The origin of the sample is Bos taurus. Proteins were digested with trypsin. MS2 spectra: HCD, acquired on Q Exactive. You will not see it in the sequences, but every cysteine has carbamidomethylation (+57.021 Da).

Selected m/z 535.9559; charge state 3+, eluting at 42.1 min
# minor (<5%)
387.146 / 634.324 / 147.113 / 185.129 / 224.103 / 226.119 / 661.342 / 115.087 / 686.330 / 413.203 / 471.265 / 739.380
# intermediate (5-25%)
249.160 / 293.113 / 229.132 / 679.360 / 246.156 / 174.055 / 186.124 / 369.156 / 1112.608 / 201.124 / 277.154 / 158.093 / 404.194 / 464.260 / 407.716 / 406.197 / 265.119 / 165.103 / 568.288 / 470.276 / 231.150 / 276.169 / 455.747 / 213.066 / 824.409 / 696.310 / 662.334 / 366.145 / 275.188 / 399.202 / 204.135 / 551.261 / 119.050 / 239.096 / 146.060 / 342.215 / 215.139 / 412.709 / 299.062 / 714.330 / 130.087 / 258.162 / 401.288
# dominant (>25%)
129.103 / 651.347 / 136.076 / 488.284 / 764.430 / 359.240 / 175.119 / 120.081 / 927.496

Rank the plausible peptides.
KFW[Dioxidation]GKYLYEIAR
Match probability: 90%

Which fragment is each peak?
- 651.347: y5
- 136.076: Y immonium
- 488.284: y4
- 764.430: y6
- 359.240: y3
- 175.119: y1
- 120.081: F immonium
- 927.496: y7
- 249.160: int YL-CO
- 293.113: int YE
- 229.132: y2-NH3
- 679.360: b5
- 246.156: y2
- 186.124: int GK
- 1112.608: y9
- 277.154: int YL
- 158.093: y1-NH3
- 404.194: int W[Dioxidation]GK
- 406.197: int LYE
- 265.119: int YE-CO
- 470.276: y4-H2O
- 276.169: b2
- 824.409: b6-H2O
- 662.334: b5-NH3
- 366.145: int FW[Dioxidation]
- 551.261: b4
- 342.215: y3-NH3
- 412.709: b6-H2O^2
- 258.162: b2-H2O
- 634.324: y5-NH3
- 185.129: int IA
- 661.342: b5-H2O
- 413.203: b6-NH3^2
- 739.380: y11^2

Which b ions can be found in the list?
b2, b4 and b5.

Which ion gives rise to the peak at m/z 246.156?
At m/z 246.156 the ion is y2, which denotes the last 2 residues (AR), charge 1+.

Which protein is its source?
Albumin (ALB, P02769), residues 156 to 167.

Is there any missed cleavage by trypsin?
2; cleavage was missed after K1 and K5.